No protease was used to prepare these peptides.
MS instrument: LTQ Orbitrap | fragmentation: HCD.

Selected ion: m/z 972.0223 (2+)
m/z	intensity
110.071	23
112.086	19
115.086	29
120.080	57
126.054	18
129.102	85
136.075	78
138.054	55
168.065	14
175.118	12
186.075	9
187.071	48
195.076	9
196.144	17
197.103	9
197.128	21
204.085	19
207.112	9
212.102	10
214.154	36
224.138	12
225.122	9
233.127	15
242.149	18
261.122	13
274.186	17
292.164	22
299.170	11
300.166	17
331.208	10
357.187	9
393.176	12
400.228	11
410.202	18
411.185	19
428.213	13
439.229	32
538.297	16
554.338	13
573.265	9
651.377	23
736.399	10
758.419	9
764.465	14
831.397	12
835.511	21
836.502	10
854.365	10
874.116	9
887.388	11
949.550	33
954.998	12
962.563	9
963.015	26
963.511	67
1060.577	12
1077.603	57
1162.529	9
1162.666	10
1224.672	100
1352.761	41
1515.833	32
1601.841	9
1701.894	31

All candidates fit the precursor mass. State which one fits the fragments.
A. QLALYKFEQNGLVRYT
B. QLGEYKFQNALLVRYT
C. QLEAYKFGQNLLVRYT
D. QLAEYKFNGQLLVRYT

QLGEYKFQNALLVRYT, labeled B. The number of matched b and y ions is 5 for A, 14 for B, 6 for C and 7 for D.

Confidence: almost certain
Assigned peaks:
112.086 → immonium R-NH3
120.080 → immonium F
136.075 → immonium Y
187.071 → int(GE)
214.154 → a_2+
224.138 → b_2-H2O+
225.122 → b_2-NH3+
242.149 → b_2+
292.164 → int(YK)
299.170 → b_3+
410.202 → b_4-H2O+
411.185 → b_4-NH3+
428.213 → b_4+
439.229 → y_3+
538.297 → y_4+
573.265 → b_5-H2O+
651.377 → y_5+
758.419 → y_12++
764.465 → y_6+
949.550 → y_8+
963.015 → parent-H2O++
963.511 → parent-NH3++
1060.577 → y_9-NH3+
1077.603 → y_9+
1224.672 → y_10+
1352.761 → y_11+
1515.833 → y_12+
1701.894 → y_14+